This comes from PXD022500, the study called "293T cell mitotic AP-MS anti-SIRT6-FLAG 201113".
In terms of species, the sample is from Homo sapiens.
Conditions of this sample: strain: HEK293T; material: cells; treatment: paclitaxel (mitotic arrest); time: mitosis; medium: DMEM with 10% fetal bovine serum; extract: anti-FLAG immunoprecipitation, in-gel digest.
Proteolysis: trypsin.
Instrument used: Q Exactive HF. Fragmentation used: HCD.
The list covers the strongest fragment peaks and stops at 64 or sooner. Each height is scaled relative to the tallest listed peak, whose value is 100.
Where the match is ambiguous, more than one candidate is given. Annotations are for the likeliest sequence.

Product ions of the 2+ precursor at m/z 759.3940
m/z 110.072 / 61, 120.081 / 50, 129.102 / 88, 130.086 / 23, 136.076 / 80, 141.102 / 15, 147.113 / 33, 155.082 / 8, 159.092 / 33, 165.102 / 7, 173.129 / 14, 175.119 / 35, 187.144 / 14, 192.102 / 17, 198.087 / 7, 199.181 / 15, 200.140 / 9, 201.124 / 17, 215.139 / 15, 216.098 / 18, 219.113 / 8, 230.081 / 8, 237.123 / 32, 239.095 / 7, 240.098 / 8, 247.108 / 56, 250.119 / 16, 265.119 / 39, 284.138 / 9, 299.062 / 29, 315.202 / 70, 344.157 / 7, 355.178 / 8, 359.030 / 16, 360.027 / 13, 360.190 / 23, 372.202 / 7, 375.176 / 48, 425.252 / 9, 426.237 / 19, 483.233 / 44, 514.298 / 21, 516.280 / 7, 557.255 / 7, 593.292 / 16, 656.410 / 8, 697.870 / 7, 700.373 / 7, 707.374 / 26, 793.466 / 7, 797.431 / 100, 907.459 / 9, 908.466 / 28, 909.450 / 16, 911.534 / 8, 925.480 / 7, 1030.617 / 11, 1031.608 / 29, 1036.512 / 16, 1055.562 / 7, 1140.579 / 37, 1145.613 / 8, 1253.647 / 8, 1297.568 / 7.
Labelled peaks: 147.11 y(1), 315.20 y(3), 514.30 y(5), 700.37 y(6), 797.43 y(7), 925.48 y(8), 1140.58 y(10), 265.12 b(2), 593.29 b(5), 129.10 y(1)-18, 130.09 y(1)-17, 200.14 y(2)-18, 201.12 y(2)-17, 425.25 y(4)-18, 426.24 y(4)-17, 908.47 y(8)-17, 1036.51 y(9)-17, 247.11 b(2)-18, 360.19 b(3)-18, 237.12 a(2), 187.14 internal TL-28, 198.09 internal SQ-18, 215.14 internal TL, 216.10 internal SQ, 284.14 internal PW, 344.16 internal SQQ, 355.18 internal PWA, 483.23 internal QPWA, 136.08 imm Y, 159.09 imm W
Best candidate: YTLSQQPWAQPAK (99%)
Monoisotopic mass: 1516.7674 Da | Precursor error: +4.0 ppm | Share of listed intensity explained: 62% | Bonds covered: 8 of 12 | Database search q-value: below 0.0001 | Taxon: Homo sapiens